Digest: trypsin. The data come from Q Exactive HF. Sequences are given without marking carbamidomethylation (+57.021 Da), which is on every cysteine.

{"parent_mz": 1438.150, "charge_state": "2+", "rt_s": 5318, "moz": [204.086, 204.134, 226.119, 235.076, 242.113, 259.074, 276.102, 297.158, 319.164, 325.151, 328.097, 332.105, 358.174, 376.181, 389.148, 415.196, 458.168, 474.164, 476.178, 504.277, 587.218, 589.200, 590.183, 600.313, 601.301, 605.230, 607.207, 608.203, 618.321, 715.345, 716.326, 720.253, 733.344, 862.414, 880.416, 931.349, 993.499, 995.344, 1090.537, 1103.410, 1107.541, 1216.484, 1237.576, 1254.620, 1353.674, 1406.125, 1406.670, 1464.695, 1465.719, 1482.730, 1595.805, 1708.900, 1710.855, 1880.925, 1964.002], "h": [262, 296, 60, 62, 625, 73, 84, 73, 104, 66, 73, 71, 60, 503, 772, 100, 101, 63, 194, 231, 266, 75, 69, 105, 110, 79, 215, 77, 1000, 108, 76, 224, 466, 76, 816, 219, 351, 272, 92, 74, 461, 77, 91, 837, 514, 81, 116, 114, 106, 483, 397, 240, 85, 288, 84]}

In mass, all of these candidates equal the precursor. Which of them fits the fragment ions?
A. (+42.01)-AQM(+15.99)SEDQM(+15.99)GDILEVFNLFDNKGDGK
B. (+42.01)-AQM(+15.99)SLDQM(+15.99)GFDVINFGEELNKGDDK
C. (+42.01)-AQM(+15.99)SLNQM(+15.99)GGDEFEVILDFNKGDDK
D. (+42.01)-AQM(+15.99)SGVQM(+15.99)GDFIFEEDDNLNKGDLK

Candidate A, (+42.01)-AQM(+15.99)SEDQM(+15.99)GDILEVFNLFDNKGDGK.

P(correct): 90%
Annotated peaks:
m/z 204.134: y2
m/z 235.076: int M(+15.99)S
m/z 242.113: b2
m/z 276.102: int QM(+15.99)
m/z 319.164: y3
m/z 325.151: b3-CH4SO
m/z 358.174: y4-H2O
m/z 376.181: y4
m/z 389.148: b3
m/z 415.196: int DNKG
m/z 458.168: b4-H2O
m/z 476.178: b4
m/z 504.277: y5
m/z 587.218: b5-H2O
m/z 600.313: y6-H2O
m/z 601.301: y6-NH3
m/z 605.230: b5
m/z 618.321: y6
m/z 715.345: y7-H2O
m/z 716.326: y7-NH3
m/z 720.253: b6
m/z 733.344: y7
m/z 862.414: y8-H2O
m/z 880.416: y8
m/z 931.349: b8-CH4SO
m/z 993.499: y9
m/z 995.344: b8
m/z 1090.537: y10-NH3
m/z 1107.541: y10
m/z 1216.484: b11-CH4SO
m/z 1237.576: y11-NH3
m/z 1254.620: y11
m/z 1353.674: y12
m/z 1464.695: y13-H2O
m/z 1465.719: y13-NH3
m/z 1482.730: y13
m/z 1595.805: y14
m/z 1708.900: y15
m/z 1880.925: y17